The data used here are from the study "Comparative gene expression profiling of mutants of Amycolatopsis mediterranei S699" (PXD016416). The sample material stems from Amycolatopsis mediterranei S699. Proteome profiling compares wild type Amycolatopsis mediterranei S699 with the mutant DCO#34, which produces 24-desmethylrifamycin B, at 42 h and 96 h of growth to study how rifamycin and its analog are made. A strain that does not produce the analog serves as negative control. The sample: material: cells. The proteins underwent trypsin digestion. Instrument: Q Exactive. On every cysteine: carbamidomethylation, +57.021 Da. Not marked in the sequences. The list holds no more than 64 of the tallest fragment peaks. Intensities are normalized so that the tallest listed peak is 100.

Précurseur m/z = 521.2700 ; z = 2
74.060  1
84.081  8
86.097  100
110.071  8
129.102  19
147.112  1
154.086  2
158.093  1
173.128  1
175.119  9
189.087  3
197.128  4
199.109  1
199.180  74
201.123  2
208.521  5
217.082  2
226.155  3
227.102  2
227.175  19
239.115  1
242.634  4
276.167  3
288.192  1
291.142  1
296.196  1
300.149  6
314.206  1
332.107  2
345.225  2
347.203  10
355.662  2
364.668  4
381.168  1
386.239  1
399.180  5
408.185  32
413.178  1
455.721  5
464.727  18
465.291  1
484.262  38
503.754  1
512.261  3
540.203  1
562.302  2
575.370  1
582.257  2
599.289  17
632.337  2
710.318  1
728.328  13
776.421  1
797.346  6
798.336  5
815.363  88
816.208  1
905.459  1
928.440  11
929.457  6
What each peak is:
74.060 → Imm-T
86.097 → Imm-L/I
110.071 → Imm-H
158.093 → y1-NH3
173.128 → internal LS-CO
175.119 → y1
189.087 → internal SE-CO
199.180 → a2
201.123 → internal LS
217.082 → internal SE
227.175 → b2
242.634 → y4²⁺
276.167 → y2
291.142 → y5-H2O²⁺
296.196 → b3-H2O
300.149 → y5²⁺
314.206 → b3
332.107 → internal SED
347.203 → y3
355.662 → y6-H2O²⁺
364.668 → y6²⁺
399.180 → y7-H2O²⁺
408.185 → y7²⁺
455.721 → y8-H2O²⁺
464.727 → y8²⁺
484.262 → y4
512.261 → parent-H2O²⁺
582.257 → y5-NH3
599.289 → y5
710.318 → y6-H2O
728.328 → y6
797.346 → y7-H2O
798.336 → y7-NH3
815.363 → y7
928.440 → y8
Proposed peptide: LLSEDHATR [0.99]
Mods: none; Formula: C43H72N14O16; Calculated monoisotopic mass: 1040.5251 Da; Precursor error: +0.4 ppm; Share of listed intensity explained: 87%; Backbone bonds with an ion: 8 of 8; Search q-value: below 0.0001; Protein: Ppx/GppA family phosphatase (RAM_42090, A0A9R0P638); Location: 256-264; Precursor neutral mass: 1040.525 Da; Order not shown by the fragments: none